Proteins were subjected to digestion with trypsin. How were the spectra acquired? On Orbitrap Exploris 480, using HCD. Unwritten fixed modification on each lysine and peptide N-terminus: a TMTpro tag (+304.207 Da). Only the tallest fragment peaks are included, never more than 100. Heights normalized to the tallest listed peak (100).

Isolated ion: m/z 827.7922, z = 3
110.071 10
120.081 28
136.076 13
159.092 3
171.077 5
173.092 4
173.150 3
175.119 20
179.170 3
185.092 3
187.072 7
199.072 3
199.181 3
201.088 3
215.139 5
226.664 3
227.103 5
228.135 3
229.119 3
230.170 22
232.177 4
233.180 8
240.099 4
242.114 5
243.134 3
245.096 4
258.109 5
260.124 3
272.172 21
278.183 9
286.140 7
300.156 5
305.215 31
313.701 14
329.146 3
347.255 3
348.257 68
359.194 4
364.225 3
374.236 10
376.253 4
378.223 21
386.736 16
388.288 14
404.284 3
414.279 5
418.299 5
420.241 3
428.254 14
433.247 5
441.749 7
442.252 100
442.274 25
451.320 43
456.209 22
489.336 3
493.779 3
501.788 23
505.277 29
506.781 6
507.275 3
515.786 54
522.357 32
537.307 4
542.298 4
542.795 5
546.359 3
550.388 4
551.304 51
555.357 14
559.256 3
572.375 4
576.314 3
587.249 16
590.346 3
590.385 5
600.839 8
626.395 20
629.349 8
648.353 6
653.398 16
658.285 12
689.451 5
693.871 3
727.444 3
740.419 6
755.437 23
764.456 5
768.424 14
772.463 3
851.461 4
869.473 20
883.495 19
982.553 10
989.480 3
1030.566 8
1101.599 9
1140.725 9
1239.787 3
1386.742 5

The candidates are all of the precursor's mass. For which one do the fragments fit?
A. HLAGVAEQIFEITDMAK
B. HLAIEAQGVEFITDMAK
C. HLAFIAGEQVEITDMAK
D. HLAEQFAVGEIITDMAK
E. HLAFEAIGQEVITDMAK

Answer: D
Matching the b and y ions to the spectrum gives 11 for A, 11 for B, 11 for C, 23 for D and 11 for E.

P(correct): 0.99
Fragment ions: 451.320 y(1), 522.357 y(2), 653.398 y(3), 768.424 y(4), 869.473 y(5), 982.553 y(6), 442.274 b(1), 555.357 b(2), 278.183 b(2)(2+), 626.395 b(3), 313.701 b(3)(2+), 755.437 b(4), 378.223 b(4)(2+), 883.495 b(5), 442.252 b(5)(2+), 1030.566 b(6), 515.786 b(6)(2+), 1101.599 b(7), 551.304 b(7)(2+), 600.839 b(8)(2+), 629.349 b(9)(2+), 1386.742 b(10), 693.871 b(10)(2+), 851.461 y(5)-18, 433.247 b(5)-18(2+), 506.781 b(6)-18(2+), 507.275 b(6)-17(2+), 542.298 b(7)-18(2+), 542.795 b(7)-17(2+), 414.279 a(1), 727.444 a(4), 173.092 internal-AE-28, 187.072 internal-GE, 201.088 internal-AE, 215.139 internal-IT, 228.135 internal-AVG, 240.099 internal-EQ-18, 243.134 internal-EI, 258.109 internal-EQ, 286.140 internal-VGE, 300.156 internal-GEI, 329.146 internal-AEQ, 110.071 imm(H), 120.081 imm(F), 305.215 cleaved tag